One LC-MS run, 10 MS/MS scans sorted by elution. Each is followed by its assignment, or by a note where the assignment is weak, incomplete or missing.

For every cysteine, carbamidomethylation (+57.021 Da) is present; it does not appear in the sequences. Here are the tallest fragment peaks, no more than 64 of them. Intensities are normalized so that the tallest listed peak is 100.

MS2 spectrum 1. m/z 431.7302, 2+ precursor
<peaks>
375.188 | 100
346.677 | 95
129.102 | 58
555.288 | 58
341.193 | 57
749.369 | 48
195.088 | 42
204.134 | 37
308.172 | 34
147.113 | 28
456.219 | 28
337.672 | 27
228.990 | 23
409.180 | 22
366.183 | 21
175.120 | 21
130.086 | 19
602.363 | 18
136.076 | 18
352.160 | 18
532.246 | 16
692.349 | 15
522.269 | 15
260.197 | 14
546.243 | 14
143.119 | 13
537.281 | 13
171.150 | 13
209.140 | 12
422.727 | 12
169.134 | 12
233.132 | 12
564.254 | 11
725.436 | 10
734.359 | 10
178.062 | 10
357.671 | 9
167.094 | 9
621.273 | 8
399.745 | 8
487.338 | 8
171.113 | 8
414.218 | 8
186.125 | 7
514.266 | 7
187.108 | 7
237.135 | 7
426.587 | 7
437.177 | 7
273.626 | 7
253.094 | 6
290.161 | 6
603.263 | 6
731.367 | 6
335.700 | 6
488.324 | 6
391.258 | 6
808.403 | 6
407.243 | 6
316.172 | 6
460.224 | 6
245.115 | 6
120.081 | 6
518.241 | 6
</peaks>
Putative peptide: IGHVDHGK - 70%; LGHVDHGK - 25%
The sequence fits with Ile and with Leu.
What each peak is for the first candidate:
<peaks>
375.188 | 100 [y7++]
346.677 | 95 [y6++]
129.102 | 58 [y1-H2O]
555.288 | 58 [y5]
341.193 | 57 [y3]
749.369 | 48 [y7]
195.088 | 42 [internal GH]
204.134 | 37 [y2]
308.172 | 34 [b3]
147.113 | 28 [y1]
456.219 | 28 [y4]
337.672 | 27 [y6-H2O++]
228.990 | 23 [?]
409.180 | 22 [internal GHVD]
366.183 | 21 [y7-H2O++]
175.120 | 21 [?]
130.086 | 19 [y1-NH3]
602.363 | 18 [?]
136.076 | 18 [?]
352.160 | 18 [internal HVD]
532.246 | 16 [?]
692.349 | 15 [y6]
522.269 | 15 [b5]
260.197 | 14 [?]
546.243 | 14 [?]
143.119 | 13 [a2]
537.281 | 13 [y5-H2O]
171.150 | 13 [?]
209.140 | 12 [internal HV-CO]
422.727 | 12 [parent-H2O++]
169.134 | 12 [?]
233.132 | 12 [?]
564.254 | 11 [?]
725.436 | 10 [?]
734.359 | 10 [?]
178.062 | 10 [?]
357.671 | 9 [?]
167.094 | 9 [internal GH-CO]
621.273 | 8 [?]
399.745 | 8 [?]
487.338 | 8 [?]
171.113 | 8 [b2]
414.218 | 8 [?]
186.125 | 7 [y2-H2O]
514.266 | 7 [?]
187.108 | 7 [y2-NH3]
237.135 | 7 [internal HV]
426.587 | 7 [?]
437.177 | 7 [?]
273.626 | 7 [?]
253.094 | 6 [internal DH]
290.161 | 6 [b3-H2O]
603.263 | 6 [?]
731.367 | 6 [?]
335.700 | 6 [?]
488.324 | 6 [?]
391.258 | 6 [?]
808.403 | 6 [?]
407.243 | 6 [b4]
316.172 | 6 [?]
460.224 | 6 [?]
245.115 | 6 [?]
120.081 | 6 [?]
518.241 | 6 [?]
</peaks>

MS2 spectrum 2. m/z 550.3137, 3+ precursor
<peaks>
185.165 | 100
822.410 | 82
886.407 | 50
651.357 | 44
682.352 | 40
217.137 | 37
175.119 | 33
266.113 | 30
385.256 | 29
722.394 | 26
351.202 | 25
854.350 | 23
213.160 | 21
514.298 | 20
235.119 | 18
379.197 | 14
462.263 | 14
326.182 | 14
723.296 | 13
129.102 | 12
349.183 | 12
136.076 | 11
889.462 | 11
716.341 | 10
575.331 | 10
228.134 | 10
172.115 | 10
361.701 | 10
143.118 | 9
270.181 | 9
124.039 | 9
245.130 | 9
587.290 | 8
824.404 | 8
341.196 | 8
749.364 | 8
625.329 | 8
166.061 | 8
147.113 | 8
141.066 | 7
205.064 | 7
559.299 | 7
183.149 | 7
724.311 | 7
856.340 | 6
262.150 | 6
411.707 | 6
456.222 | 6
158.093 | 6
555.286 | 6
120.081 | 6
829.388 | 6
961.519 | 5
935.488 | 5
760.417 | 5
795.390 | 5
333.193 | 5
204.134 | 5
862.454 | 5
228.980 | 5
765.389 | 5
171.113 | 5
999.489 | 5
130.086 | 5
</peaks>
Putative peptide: PHLNLIVIGHVDHGK - 90%
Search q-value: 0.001
What each peak is:
<peaks>
185.165 | 100 [?]
822.410 | 82 [?]
886.407 | 50 [?]
651.357 | 44 [y12++]
682.352 | 40 [?]
217.137 | 37 [?]
175.119 | 33 [?]
266.113 | 30 [?]
385.256 | 29 [?]
722.394 | 26 [?]
351.202 | 25 [?]
854.350 | 23 [?]
213.160 | 21 [?]
514.298 | 20 [?]
235.119 | 18 [b2]
379.197 | 14 [?]
462.263 | 14 [?]
326.182 | 14 [?]
723.296 | 13 [?]
129.102 | 12 [y1-H2O]
349.183 | 12 [?]
136.076 | 11 [?]
889.462 | 11 [?]
716.341 | 10 [?]
575.331 | 10 [b5]
228.134 | 10 [?]
172.115 | 10 [?]
361.701 | 10 [?]
143.118 | 9 [?]
270.181 | 9 [?]
124.039 | 9 [?]
245.130 | 9 [?]
587.290 | 8 [?]
824.404 | 8 [?]
341.196 | 8 [y3]
749.364 | 8 [y7]
625.329 | 8 [?]
166.061 | 8 [?]
147.113 | 8 [y1]
141.066 | 7 [?]
205.064 | 7 [?]
559.299 | 7 [?]
183.149 | 7 [?]
724.311 | 7 [?]
856.340 | 6 [?]
262.150 | 6 [?]
411.707 | 6 [?]
456.222 | 6 [y4]
158.093 | 6 [?]
555.286 | 6 [y5]
120.081 | 6 [?]
829.388 | 6 [?]
961.519 | 5 [y9]
935.488 | 5 [?]
760.417 | 5 [?]
795.390 | 5 [?]
333.193 | 5 [?]
204.134 | 5 [y2]
862.454 | 5 [y8]
228.980 | 5 [?]
765.389 | 5 [?]
171.113 | 5 [?]
999.489 | 5 [?]
130.086 | 5 [y1-NH3]
</peaks>

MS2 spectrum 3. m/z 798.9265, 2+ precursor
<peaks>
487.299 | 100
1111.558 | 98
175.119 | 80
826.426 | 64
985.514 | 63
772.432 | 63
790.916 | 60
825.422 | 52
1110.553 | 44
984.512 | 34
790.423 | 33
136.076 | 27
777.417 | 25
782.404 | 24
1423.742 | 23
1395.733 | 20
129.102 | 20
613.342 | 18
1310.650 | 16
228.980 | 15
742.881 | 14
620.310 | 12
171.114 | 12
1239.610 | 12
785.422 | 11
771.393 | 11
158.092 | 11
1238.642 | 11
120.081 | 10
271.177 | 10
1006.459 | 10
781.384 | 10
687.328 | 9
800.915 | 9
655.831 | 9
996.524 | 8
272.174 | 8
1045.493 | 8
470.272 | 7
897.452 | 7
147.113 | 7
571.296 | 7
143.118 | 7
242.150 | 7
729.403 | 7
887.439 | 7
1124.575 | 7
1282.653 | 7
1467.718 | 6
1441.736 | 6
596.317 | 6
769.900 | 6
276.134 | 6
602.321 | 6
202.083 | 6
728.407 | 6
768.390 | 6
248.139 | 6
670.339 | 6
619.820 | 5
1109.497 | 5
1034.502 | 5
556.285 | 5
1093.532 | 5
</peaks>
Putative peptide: IGATNRPDAVDQALR - 99%
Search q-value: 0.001
What each peak is:
<peaks>
487.299 | 100 [y4]
1111.558 | 98 [?]
175.119 | 80 [y1]
826.426 | 64 [?]
985.514 | 63 [?]
772.432 | 63 [y7]
790.916 | 60 [?]
825.422 | 52 [b8]
1110.553 | 44 [b11]
984.512 | 34 [y9]
790.423 | 33 [?]
136.076 | 27 [?]
777.417 | 25 [?]
782.404 | 24 [?]
1423.742 | 23 [?]
1395.733 | 20 [?]
129.102 | 20 [?]
613.342 | 18 [b6]
1310.650 | 16 [?]
228.980 | 15 [?]
742.881 | 14 [?]
620.310 | 12 [?]
171.114 | 12 [b2]
1239.610 | 12 [?]
785.422 | 11 [?]
771.393 | 11 [?]
158.092 | 11 [y1-NH3]
1238.642 | 11 [?]
120.081 | 10 [?]
271.177 | 10 [y2-NH3]
1006.459 | 10 [?]
781.384 | 10 [?]
687.328 | 9 [?]
800.915 | 9 [?]
655.831 | 9 [?]
996.524 | 8 [?]
272.174 | 8 [?]
1045.493 | 8 [?]
470.272 | 7 [y4-NH3]
897.452 | 7 [?]
147.113 | 7 [?]
571.296 | 7 [?]
143.118 | 7 [a2]
242.150 | 7 [b3]
729.403 | 7 [?]
887.439 | 7 [?]
1124.575 | 7 [?]
1282.653 | 7 [?]
1467.718 | 6 [?]
1441.736 | 6 [?]
596.317 | 6 [b6-NH3]
769.900 | 6 [?]
276.134 | 6 [?]
602.321 | 6 [y5]
202.083 | 6 [?]
728.407 | 6 [?]
768.390 | 6 [?]
248.139 | 6 [?]
670.339 | 6 [?]
619.820 | 5 [?]
1109.497 | 5 [?]
1034.502 | 5 [?]
556.285 | 5 [?]
1093.532 | 5 [b11-NH3]
</peaks>

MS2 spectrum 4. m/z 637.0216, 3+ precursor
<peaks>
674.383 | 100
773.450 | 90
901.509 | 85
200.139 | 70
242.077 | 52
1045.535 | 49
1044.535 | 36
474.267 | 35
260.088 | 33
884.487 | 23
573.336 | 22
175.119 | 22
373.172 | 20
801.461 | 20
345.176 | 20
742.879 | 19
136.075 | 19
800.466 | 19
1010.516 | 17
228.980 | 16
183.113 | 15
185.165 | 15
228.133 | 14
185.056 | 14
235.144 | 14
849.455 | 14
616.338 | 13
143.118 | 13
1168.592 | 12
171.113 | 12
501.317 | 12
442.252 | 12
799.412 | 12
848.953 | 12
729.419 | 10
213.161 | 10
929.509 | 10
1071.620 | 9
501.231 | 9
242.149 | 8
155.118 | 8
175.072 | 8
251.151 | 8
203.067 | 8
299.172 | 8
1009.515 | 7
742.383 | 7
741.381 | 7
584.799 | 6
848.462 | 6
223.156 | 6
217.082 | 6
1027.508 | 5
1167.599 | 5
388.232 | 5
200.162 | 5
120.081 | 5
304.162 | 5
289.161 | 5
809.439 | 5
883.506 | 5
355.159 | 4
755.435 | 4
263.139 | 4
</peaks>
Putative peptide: IVVIGATN(deam)RPDAVDQALR - 20%; IVVIGATNRPDAVDQ(deam)ALR - 15%
The site of the modification is ambiguous.
What each peak is for the first candidate:
<peaks>
674.383 | 100 [?]
773.450 | 90 [?]
901.509 | 85 [?]
200.139 | 70 [?]
242.077 | 52 [?]
1045.535 | 49 [?]
1044.535 | 36 [?]
474.267 | 35 [?]
260.088 | 33 [?]
884.487 | 23 [?]
573.336 | 22 [?]
175.119 | 22 [y1]
373.172 | 20 [?]
801.461 | 20 [?]
345.176 | 20 [?]
742.879 | 19 [y14++]
136.075 | 19 [?]
800.466 | 19 [?]
1010.516 | 17 [?]
228.980 | 16 [?]
183.113 | 15 [?]
185.165 | 15 [a2]
228.133 | 14 [?]
185.056 | 14 [?]
235.144 | 14 [?]
849.455 | 14 [y16++ iso1]
616.338 | 13 [?]
143.118 | 13 [?]
1168.592 | 12 [?]
171.113 | 12 [?]
501.317 | 12 [?]
442.252 | 12 [?]
799.412 | 12 [y15++]
848.953 | 12 [y16++]
729.419 | 10 [?]
213.161 | 10 [b2]
929.509 | 10 [?]
1071.620 | 9 [?]
501.231 | 9 [?]
242.149 | 8 [?]
155.118 | 8 [?]
175.072 | 8 [?]
251.151 | 8 [?]
203.067 | 8 [?]
299.172 | 8 [?]
1009.515 | 7 [?]
742.383 | 7 [?]
741.381 | 7 [?]
584.799 | 6 [?]
848.462 | 6 [?]
223.156 | 6 [?]
217.082 | 6 [?]
1027.508 | 5 [?]
1167.599 | 5 [?]
388.232 | 5 [?]
200.162 | 5 [?]
120.081 | 5 [?]
304.162 | 5 [?]
289.161 | 5 [?]
809.439 | 5 [?]
883.506 | 5 [?]
355.159 | 4 [?]
755.435 | 4 [?]
263.139 | 4 [?]
</peaks>

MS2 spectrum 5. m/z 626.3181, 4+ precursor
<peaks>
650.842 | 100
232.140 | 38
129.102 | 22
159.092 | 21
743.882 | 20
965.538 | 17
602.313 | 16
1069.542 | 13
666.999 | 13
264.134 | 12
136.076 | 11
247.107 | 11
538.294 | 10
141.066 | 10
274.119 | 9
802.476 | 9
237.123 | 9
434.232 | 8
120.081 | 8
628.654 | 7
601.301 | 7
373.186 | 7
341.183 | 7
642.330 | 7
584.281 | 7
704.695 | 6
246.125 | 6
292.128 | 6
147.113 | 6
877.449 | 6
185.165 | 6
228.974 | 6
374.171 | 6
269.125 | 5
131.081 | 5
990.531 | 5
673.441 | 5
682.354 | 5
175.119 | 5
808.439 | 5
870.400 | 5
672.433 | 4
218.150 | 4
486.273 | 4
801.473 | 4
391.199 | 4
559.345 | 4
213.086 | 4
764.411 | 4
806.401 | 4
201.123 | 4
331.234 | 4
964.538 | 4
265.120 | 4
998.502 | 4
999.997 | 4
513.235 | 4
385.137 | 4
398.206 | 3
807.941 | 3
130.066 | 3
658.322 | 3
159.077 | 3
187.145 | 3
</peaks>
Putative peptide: QYVIN(deam)GPDKWPGANYVVRPDGR - 90%
What each peak is:
<peaks>
650.842 | 100 [y12++]
232.140 | 38 [y2]
129.102 | 22 [?]
159.092 | 21 [Imm-W]
743.882 | 20 [y13++]
965.538 | 17 [?]
602.313 | 16 [y11++]
1069.542 | 13 [b19-H2O++]
666.999 | 13 [y18+++]
264.134 | 12 [a2]
136.076 | 11 [Imm-Y]
247.107 | 11 [?]
538.294 | 10 [y9++]
141.066 | 10 [?]
274.119 | 9 [b2-H2O]
802.476 | 9 [?]
237.123 | 9 [?]
434.232 | 8 [y12+++]
120.081 | 8 [?]
628.654 | 7 [y17+++]
601.301 | 7 [b5-H2O]
373.186 | 7 [b3-H2O]
341.183 | 7 [internal PDK]
642.330 | 7 [y12-NH3++]
584.281 | 7 [?]
704.695 | 6 [y19+++]
246.125 | 6 [?]
292.128 | 6 [b2]
147.113 | 6 [?]
877.449 | 6 [?]
185.165 | 6 [?]
228.974 | 6 [?]
374.171 | 6 [b3-NH3]
269.125 | 5 [?]
131.081 | 5 [?]
990.531 | 5 [?]
673.441 | 5 [?]
682.354 | 5 [?]
175.119 | 5 [y1]
808.439 | 5 [y14++ iso1]
870.400 | 5 [b8-H2O]
672.433 | 4 [?]
218.150 | 4 [?]
486.273 | 4 [b4-H2O]
801.473 | 4 [?]
391.199 | 4 [b3]
559.345 | 4 [?]
213.086 | 4 [internal PD]
764.411 | 4 [?]
806.401 | 4 [?]
201.123 | 4 [?]
331.234 | 4 [?]
964.538 | 4 [?]
265.120 | 4 [?]
998.502 | 4 [b9-H2O]
999.997 | 4 [y18++]
513.235 | 4 [?]
385.137 | 4 [internal N(deam)GPD]
398.206 | 3 [internal GPDK]
807.941 | 3 [y14++]
130.066 | 3 [?]
658.322 | 3 [b6-H2O]
159.077 | 3 [?]
187.145 | 3 [?]
</peaks>

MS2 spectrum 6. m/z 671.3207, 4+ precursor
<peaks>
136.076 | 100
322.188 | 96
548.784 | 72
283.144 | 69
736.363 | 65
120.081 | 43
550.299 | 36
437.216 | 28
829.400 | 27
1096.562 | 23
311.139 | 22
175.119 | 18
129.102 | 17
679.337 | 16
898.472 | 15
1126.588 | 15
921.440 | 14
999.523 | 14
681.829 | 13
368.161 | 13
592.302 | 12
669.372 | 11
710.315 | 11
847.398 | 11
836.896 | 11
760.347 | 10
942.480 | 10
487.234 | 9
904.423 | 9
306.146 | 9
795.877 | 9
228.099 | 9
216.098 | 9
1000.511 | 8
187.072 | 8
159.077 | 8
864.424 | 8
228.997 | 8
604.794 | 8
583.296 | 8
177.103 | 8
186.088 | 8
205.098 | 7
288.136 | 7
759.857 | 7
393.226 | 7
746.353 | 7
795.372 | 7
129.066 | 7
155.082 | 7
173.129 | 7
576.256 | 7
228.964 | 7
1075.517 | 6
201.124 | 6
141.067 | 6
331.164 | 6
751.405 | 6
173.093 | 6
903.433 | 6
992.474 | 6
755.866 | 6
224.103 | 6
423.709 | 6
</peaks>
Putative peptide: YFGFTIEAAH(ox)HEVATAGQGEIDFR - 35%; YFGFTIEAAHH(ox)EVATAGQGEIDFR - 35%
The site of the modification is ambiguous.
What each peak is for the first candidate:
<peaks>
136.076 | 100 [Imm-Y]
322.188 | 96 [y2]
548.784 | 72 [?]
283.144 | 69 [a2]
736.363 | 65 [y6]
120.081 | 43 [Imm-F]
550.299 | 36 [y4]
437.216 | 28 [y3]
829.400 | 27 [?]
1096.562 | 23 [?]
311.139 | 22 [b2]
175.119 | 18 [y1]
129.102 | 17 [?]
679.337 | 16 [y5]
898.472 | 15 [?]
1126.588 | 15 [?]
921.440 | 14 [y8]
999.523 | 14 [?]
681.829 | 13 [?]
368.161 | 13 [b3]
592.302 | 12 [?]
669.372 | 11 [?]
710.315 | 11 [b12++]
847.398 | 11 [y7-NH3]
836.896 | 11 [b15-H2O++]
760.347 | 10 [?]
942.480 | 10 [?]
487.234 | 9 [?]
904.423 | 9 [y8-NH3]
306.146 | 9 [internal GFT]
795.877 | 9 [b14++ iso1]
228.099 | 9 [?]
216.098 | 9 [?]
1000.511 | 8 [?]
187.072 | 8 [internal GE]
159.077 | 8 [internal GE-CO]
864.424 | 8 [y7]
228.997 | 8 [?]
604.794 | 8 [?]
583.296 | 8 [?]
177.103 | 8 [internal FG-CO]
186.088 | 8 [internal GQ]
205.098 | 7 [internal FG]
288.136 | 7 [internal GFT-H2O]
759.857 | 7 [b13++]
393.226 | 7 [?]
746.353 | 7 [?]
795.372 | 7 [b14++]
129.066 | 7 [internal AG]
155.082 | 7 [internal AT-H2O]
173.129 | 7 [?]
576.256 | 7 [?]
228.964 | 7 [?]
1075.517 | 6 [y10-H2O]
201.124 | 6 [?]
141.067 | 6 [?]
331.164 | 6 [y5-H2O++]
751.405 | 6 [?]
173.093 | 6 [internal AT]
903.433 | 6 [y8-H2O]
992.474 | 6 [y9]
755.866 | 6 [?]
224.103 | 6 [?]
423.709 | 6 [y7-H2O++]
</peaks>

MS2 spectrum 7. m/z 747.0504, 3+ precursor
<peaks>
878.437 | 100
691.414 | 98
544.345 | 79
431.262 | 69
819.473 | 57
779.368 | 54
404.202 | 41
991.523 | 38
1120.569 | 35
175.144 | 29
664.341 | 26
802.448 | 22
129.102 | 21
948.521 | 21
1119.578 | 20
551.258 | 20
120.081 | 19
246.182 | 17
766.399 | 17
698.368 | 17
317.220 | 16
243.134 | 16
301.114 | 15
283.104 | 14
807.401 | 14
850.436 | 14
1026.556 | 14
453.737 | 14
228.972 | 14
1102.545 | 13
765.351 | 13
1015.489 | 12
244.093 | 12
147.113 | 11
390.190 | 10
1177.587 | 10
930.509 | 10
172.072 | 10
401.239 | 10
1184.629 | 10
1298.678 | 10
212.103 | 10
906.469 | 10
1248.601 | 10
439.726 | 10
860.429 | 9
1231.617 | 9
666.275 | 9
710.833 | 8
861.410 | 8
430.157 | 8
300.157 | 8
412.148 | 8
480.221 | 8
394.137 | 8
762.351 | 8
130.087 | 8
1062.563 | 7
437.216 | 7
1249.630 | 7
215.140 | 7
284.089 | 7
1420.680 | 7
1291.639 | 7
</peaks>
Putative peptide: unknown

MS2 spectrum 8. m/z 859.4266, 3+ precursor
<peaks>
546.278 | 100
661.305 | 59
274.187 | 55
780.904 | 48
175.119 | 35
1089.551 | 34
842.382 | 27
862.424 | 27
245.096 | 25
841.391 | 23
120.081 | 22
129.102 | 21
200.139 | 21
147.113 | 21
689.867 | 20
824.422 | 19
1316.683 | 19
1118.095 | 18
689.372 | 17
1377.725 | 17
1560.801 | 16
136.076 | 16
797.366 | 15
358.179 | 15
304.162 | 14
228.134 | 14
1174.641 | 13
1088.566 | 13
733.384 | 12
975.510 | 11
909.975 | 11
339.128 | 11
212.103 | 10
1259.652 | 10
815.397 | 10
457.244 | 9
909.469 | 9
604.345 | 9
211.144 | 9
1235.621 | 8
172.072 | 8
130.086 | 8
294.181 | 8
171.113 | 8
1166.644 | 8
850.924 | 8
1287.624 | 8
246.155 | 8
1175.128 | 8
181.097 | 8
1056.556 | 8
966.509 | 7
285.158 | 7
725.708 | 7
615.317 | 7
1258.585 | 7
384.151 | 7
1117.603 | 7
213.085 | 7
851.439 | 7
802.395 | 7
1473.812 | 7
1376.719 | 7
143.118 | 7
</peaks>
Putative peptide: ETGNPM(ox)IVASPFGGINIEES(fo)KDVK - 35%
What each peak is:
<peaks>
546.278 | 100 [?]
661.305 | 59 [?]
274.187 | 55 [?]
780.904 | 48 [y14++]
175.119 | 35 [?]
1089.551 | 34 [y9]
842.382 | 27 [?]
862.424 | 27 [y7]
245.096 | 25 [?]
841.391 | 23 [b8-NH3]
120.081 | 22 [Imm-F]
129.102 | 21 [y1-H2O]
200.139 | 21 [?]
147.113 | 21 [y1]
689.867 | 20 [?]
824.422 | 19 [y15++]
1316.683 | 19 [y12]
1118.095 | 18 [?]
689.372 | 17 [?]
1377.725 | 17 [?]
1560.801 | 16 [y14]
136.076 | 16 [?]
797.366 | 15 [?]
358.179 | 15 [internal PM(ox)I]
304.162 | 14 [?]
228.134 | 14 [internal GGI]
1174.641 | 13 [?]
1088.566 | 13 [?]
733.384 | 12 [y6]
975.510 | 11 [y8]
909.975 | 11 [y17++ iso1]
339.128 | 11 [?]
212.103 | 10 [?]
1259.652 | 10 [y11]
815.397 | 10 [?]
457.244 | 9 [?]
909.469 | 9 [y17++]
604.345 | 9 [y5]
211.144 | 9 [?]
1235.621 | 8 [?]
172.072 | 8 [?]
130.086 | 8 [y1-NH3]
294.181 | 8 [?]
171.113 | 8 [?]
1166.644 | 8 [?]
850.924 | 8 [y16-H2O++]
1287.624 | 8 [?]
246.155 | 8 [?]
1175.128 | 8 [?]
181.097 | 8 [?]
1056.556 | 8 [?]
966.509 | 7 [?]
285.158 | 7 [internal GIN]
725.708 | 7 [?]
615.317 | 7 [?]
1258.585 | 7 [?]
384.151 | 7 [b4-H2O]
1117.603 | 7 [?]
213.085 | 7 [b2-H2O]
851.439 | 7 [y16-NH3++]
802.395 | 7 [?]
1473.812 | 7 [?]
1376.719 | 7 [?]
143.118 | 7 [?]
</peaks>

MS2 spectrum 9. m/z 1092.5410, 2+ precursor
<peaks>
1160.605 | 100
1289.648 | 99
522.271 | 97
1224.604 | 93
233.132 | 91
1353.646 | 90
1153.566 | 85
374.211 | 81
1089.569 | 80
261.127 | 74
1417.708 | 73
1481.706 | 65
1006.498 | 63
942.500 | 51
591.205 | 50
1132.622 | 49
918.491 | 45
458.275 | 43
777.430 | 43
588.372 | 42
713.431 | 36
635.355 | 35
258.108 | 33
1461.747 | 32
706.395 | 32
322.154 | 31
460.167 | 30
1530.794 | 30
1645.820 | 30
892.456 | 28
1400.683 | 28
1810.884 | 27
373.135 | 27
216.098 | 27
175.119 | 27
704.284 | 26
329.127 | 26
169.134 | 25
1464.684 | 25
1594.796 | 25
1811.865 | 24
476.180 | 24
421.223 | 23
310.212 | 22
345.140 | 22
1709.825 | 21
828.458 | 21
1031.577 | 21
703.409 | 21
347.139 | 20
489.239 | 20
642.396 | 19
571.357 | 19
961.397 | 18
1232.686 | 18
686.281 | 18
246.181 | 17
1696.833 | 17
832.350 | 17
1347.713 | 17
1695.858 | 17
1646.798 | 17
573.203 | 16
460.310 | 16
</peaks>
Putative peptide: M(ox)LIDSFN(deam)DVTITNDGATIVK - 40%
What each peak is:
<peaks>
1160.605 | 100 [?]
1289.648 | 99 [?]
522.271 | 97 [?]
1224.604 | 93 [?]
233.132 | 91 [a2]
1353.646 | 90 [?]
1153.566 | 85 [?]
374.211 | 81 [b3]
1089.569 | 80 [?]
261.127 | 74 [b2]
1417.708 | 73 [?]
1481.706 | 65 [b13]
1006.498 | 63 [?]
942.500 | 51 [?]
591.205 | 50 [?]
1132.622 | 49 [y11]
918.491 | 45 [y9]
458.275 | 43 [?]
777.430 | 43 [?]
588.372 | 42 [y6]
713.431 | 36 [?]
635.355 | 35 [?]
258.108 | 33 [?]
1461.747 | 32 [y14]
706.395 | 32 [?]
322.154 | 31 [?]
460.167 | 30 [?]
1530.794 | 30 [?]
1645.820 | 30 [?]
892.456 | 28 [?]
1400.683 | 28 [?]
1810.884 | 27 [y17]
373.135 | 27 [?]
216.098 | 27 [?]
175.119 | 27 [?]
704.284 | 26 [?]
329.127 | 26 [?]
169.134 | 25 [?]
1464.684 | 25 [b13-NH3]
1594.796 | 25 [?]
1811.865 | 24 [?]
476.180 | 24 [?]
421.223 | 23 [?]
310.212 | 22 [b3-CH4SO]
345.140 | 22 [internal DGAT]
1709.825 | 21 [?]
828.458 | 21 [?]
1031.577 | 21 [y10]
703.409 | 21 [y7]
347.139 | 20 [?]
489.239 | 20 [b4]
642.396 | 19 [?]
571.357 | 19 [?]
961.397 | 18 [?]
1232.686 | 18 [?]
686.281 | 18 [?]
246.181 | 17 [y2]
1696.833 | 17 [?]
832.350 | 17 [?]
1347.713 | 17 [?]
1695.858 | 17 [y16]
1646.798 | 17 [?]
573.203 | 16 [?]
460.310 | 16 [y4]
</peaks>

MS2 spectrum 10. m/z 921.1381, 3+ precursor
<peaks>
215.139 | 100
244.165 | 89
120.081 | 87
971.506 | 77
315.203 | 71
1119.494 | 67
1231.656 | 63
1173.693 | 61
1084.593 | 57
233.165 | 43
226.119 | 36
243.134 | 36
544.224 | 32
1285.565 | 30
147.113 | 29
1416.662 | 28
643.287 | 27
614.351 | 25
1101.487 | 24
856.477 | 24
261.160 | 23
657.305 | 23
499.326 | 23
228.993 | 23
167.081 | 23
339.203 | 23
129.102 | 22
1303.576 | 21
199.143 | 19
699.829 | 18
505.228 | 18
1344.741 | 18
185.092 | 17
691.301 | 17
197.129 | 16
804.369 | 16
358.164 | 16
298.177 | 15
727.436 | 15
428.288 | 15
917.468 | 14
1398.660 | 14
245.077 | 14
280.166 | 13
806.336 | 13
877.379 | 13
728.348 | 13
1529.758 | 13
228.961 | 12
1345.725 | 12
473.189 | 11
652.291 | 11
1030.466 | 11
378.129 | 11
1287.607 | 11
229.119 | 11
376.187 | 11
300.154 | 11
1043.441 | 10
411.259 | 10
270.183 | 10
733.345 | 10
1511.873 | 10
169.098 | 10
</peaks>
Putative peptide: EIFDDADKNAPSIIFIDEIDAIAPK selected as M+1 - 99%
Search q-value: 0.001
What each peak is:
<peaks>
215.139 | 100 [a2]
244.165 | 89 [y2]
120.081 | 87 [Imm-F]
971.506 | 77 [y9]
315.203 | 71 [y3]
1119.494 | 67 [b10]
1231.656 | 63 [y11]
1173.693 | 61 [?]
1084.593 | 57 [y10]
233.165 | 43 [internal IF-CO]
226.119 | 36 [?]
243.134 | 36 [b2]
544.224 | 32 [?]
1285.565 | 30 [b12-H2O]
147.113 | 29 [y1]
1416.662 | 28 [b13]
643.287 | 27 [b12-H2O++]
614.351 | 25 [y6]
1101.487 | 24 [b10-H2O]
856.477 | 24 [y8]
261.160 | 23 [internal IF]
657.305 | 23 [?]
499.326 | 23 [y5]
228.993 | 23 [?]
167.081 | 23 [internal PS-H2O]
339.203 | 23 [?]
129.102 | 22 [y1-H2O]
1303.576 | 21 [b12]
199.143 | 19 [?]
699.829 | 18 [b13-H2O++]
505.228 | 18 [b4]
1344.741 | 18 [y12]
185.092 | 17 [internal PS]
691.301 | 17 [?]
197.129 | 16 [?]
804.369 | 16 [?]
358.164 | 16 [internal IDE]
298.177 | 15 [y3-NH3]
727.436 | 15 [y7]
428.288 | 15 [y4]
917.468 | 14 [?]
1398.660 | 14 [b13-H2O]
245.077 | 14 [internal DE]
280.166 | 13 [?]
806.336 | 13 [?]
877.379 | 13 [?]
728.348 | 13 [?]
1529.758 | 13 [b14]
228.961 | 12 [?]
1345.725 | 12 [?]
473.189 | 11 [internal DEID]
652.291 | 11 [b12++]
1030.466 | 11 [?]
378.129 | 11 [internal FDD]
1287.607 | 11 [?]
229.119 | 11 [internal ID]
376.187 | 11 [internal IFD]
300.154 | 11 [internal IDA]
1043.441 | 10 [?]
411.259 | 10 [y4-NH3]
270.183 | 10 [?]
733.345 | 10 [?]
1511.873 | 10 [?]
169.098 | 10 [internal AP]
</peaks>

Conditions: Cleaved with trypsin. Mass spectrometer Orbitrap Exploris 480, fragmentation HCD.